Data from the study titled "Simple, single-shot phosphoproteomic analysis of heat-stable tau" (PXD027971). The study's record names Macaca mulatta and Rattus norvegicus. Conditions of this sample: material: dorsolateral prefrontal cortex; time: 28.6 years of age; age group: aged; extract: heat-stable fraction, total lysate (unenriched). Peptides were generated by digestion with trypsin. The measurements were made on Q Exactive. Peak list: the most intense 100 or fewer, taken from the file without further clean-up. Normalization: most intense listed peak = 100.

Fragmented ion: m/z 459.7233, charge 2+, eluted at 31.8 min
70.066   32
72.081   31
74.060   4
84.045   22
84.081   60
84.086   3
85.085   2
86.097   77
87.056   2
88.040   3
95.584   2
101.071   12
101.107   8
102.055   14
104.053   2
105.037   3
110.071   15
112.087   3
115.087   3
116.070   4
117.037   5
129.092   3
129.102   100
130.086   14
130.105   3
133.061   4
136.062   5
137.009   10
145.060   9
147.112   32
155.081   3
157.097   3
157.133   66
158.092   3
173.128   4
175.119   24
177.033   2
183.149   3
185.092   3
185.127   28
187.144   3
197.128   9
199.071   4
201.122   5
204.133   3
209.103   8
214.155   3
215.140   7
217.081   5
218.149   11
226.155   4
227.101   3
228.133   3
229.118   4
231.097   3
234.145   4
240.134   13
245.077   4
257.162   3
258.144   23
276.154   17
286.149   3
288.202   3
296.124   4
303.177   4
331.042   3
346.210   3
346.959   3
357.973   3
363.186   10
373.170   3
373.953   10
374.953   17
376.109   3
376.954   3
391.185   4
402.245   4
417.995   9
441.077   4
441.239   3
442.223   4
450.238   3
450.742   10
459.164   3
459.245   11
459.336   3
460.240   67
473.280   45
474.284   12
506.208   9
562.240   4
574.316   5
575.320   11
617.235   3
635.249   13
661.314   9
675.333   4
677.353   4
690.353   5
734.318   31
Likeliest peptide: AIVEDDEK - 99%
Elemental formula: C38H63N9O17
Monoisotopic mass: 917.4342 Da
Share of listed intensity explained: 50%
Bond coverage: 6 of 7
Taxon: Macaca mulatta
Identified fragments: 72.081 imm(V), 84.045 imm(E-H2O), 84.081 imm(K-NH3), 85.085 imm(K-NH3) isotope, 86.097 imm(L/I), 88.040 imm(D), 101.107 imm(K), 102.055 imm(E), 129.102 y1-H2O+, 130.086 y1-NH3+, 130.105 y1-H2O+ isotope, 147.112 y1+, 157.133 a2+, 185.127 b2+, 258.144 y2-H2O+, 276.154 y2+, 373.170 y3-H2O+, 391.185 y3+, 506.208 y4+, 617.235 y5-H2O+, 635.249 y5+, 734.318 y6+